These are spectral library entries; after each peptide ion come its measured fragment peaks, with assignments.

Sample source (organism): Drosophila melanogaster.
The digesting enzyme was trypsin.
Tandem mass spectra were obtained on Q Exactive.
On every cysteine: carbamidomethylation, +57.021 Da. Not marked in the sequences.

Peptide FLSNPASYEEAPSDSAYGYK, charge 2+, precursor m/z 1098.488
[176.020, 7],[178.053, 36],[201.125, 6],[204.087, 11]
[210.025, 90],[211.009, 18],[212.023, 7],[229.119, 18]
[233.165, 9] <a2>,[244.165, 6],[251.102, 6],[256.130, 7] <int PAS>
[261.158, 6] <b2>,[279.098, 10],[328.187, 23],[392.182, 6]
[491.246, 9],[530.265, 7] <y4>,[561.034, 22],[613.330, 41]
[673.846, 11],[688.334, 7] <y6>,[709.366, 26],[741.430, 18]
[765.906, 9],[847.437, 8],[867.884, 10] <y16^2>,[896.431, 7]
[904.952, 100],[987.437, 55] <y9>,[988.459, 9],[997.555, 11]
[1045.561, 27],[1046.539, 19],[1058.481, 19] <y10>,[1080.489, 7]
[1132.586, 8],[1133.594, 9],[1134.587, 9],[1160.609, 33]
[1187.511, 9] <y11>,[1316.562, 25] <y12>,[1346.679, 27],[1348.701, 7]
[1448.672, 10],[1479.636, 28] <y13>,[1566.668, 26] <y14>,[1734.751, 35] <y16>
Assignment confidence: 0.99

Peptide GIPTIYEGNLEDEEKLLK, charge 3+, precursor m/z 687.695
[143.117, 54] <a2>,[147.112, 23] <y1>,[159.112, 35],[166.086, 12]
[171.112, 38] <b2>,[175.119, 12],[181.097, 27],[185.128, 20]
[187.107, 9],[187.144, 14] <y3^2>,[199.107, 34],[199.179, 12]
[201.123, 12],[210.024, 18],[215.138, 11],[217.081, 14]
[227.175, 9],[233.165, 17],[239.175, 9],[249.158, 10]
[260.196, 14] <y2>,[284.196, 46],[293.112, 9],[294.181, 16] <int IPT-H2O>
[312.190, 11] <int IPT>,[352.257, 9],[369.284, 12],[373.280, 10] <y3>
[397.280, 19],[454.301, 11],[470.270, 12],[475.255, 9] <int PTIY>
[507.288, 11],[567.384, 10],[604.291, 13],[630.993, 19] <y16^3>
[644.343, 13] <y11^2>,[695.381, 90],[708.866, 11] <y12^2>,[758.335, 9]
[759.459, 12] <y6>,[775.359, 20],[782.393, 11],[790.393, 33] <y13^2>
[808.476, 11],[846.933, 24] <y14^2>,[847.447, 14],[865.488, 100]
[874.489, 43] <y7>,[897.460, 21] <y15^2>,[902.954, 9],[945.983, 12] <y16^2>
[978.569, 41],[1003.526, 45] <y8>,[1025.508, 12],[1091.655, 17]
[1114.547, 23],[1116.621, 12] <y9>,[1138.592, 14],[1209.622, 10]
[1287.680, 25] <y11>,[1416.717, 15] <y12>,[1579.793, 14] <y13>,[1580.768, 11]
Assignment confidence: 0.99